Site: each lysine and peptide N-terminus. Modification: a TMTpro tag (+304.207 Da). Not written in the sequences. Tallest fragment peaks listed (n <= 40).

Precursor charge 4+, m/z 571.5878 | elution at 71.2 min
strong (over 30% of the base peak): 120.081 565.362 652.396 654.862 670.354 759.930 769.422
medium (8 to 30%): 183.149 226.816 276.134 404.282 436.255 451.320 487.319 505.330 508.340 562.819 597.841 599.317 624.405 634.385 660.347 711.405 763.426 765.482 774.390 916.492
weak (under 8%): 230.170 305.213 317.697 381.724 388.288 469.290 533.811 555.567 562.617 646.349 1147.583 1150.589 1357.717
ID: VTFLPINQESAATKR, probability 0.99
Modifications: only the fixed ones; Molecular formula: C90[13C]14H173N23[15N]4O29; Calculated mass: 2282.3244 Da; Intensity explained: 51%; Cleavages seen: 9 of 14; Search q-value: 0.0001; Precursor neutral mass: 2282.322 Da
Annotation:
- 120.081: imm(F)
- 305.213: cleaved tag
- 404.282: b1
- 469.290: y6++
- 487.319: b2-H2O
- 505.330: b2
- 533.811: y7++
- 597.841: y8++
- 624.405: a3
- 634.385: b3-H2O
- 646.349: y9-NH3++
- 652.396: b3
- 654.862: y9++
- 711.405: y10++
- 759.930: y11++
- 765.482: b4

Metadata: Protease: trypsin. Mass spectrometer used: Orbitrap Fusion Lumos.